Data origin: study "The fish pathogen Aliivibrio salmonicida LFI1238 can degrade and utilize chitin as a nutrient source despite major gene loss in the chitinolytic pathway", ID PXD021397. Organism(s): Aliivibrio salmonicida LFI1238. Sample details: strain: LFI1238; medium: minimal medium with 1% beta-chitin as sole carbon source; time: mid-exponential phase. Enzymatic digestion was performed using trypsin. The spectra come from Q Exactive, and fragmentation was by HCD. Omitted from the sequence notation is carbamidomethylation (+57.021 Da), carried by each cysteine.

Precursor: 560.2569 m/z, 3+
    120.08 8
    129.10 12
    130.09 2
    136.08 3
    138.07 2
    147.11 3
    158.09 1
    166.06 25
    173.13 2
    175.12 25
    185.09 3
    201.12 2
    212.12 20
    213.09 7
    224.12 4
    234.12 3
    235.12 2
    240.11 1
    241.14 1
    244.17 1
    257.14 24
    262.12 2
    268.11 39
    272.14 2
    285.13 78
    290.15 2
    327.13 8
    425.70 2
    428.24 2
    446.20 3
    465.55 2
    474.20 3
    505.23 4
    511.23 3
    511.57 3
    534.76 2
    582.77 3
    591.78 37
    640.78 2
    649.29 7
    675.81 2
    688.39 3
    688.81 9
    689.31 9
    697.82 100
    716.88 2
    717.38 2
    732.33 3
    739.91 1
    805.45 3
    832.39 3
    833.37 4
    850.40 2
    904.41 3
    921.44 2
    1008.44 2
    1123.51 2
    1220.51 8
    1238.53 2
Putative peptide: FHPDNFATSSERDR (prob. 99%)
Modified residues: none | Formula: C71H103N23O25 | Calculated monoisotopic mass: 1677.7495 Da | Precursor mass error: -0.4 ppm | Backbone bonds with an ion: 9 of 13 | Protein's organism: Aliivibrio salmonicida | Stretches of unproven order: T8-R12
Matched peaks: 120.08 [immonium F]; 158.09 [y1-NH3+]; 175.12 [y1+]; 185.09 [PD-CO internal]; 213.09 [PD internal]; 234.12 [NF-CO internal]; 235.12 [HP internal]; 257.14 [a2+]; 262.12 [NF internal]; 272.14 [y2-H2O+]; 285.13 [b2+]; 290.15 [y2+]; 327.13 [PDN internal]; 425.70 [y7++]; 428.24 [y3-H2O+]; 465.55 [y12+++]; 474.20 [PDNF internal]; 511.23 [y13+++]; 511.57 [y13+++ iso1]; 534.76 [y9++]; 582.77 [y10-H2O++]; 591.78 [y10++]; 640.78 [y11-NH3++]; 649.29 [y11++]; 688.81 [y12-H2O++]; 689.31 [y12-NH3++]; 697.82 [y12++]; 732.33 [y6-NH3+]; 832.39 [y7-H2O+]; 833.37 [y7-NH3+]; 850.40 [y7+]; 904.41 [y8-NH3+]; 921.44 [y8+]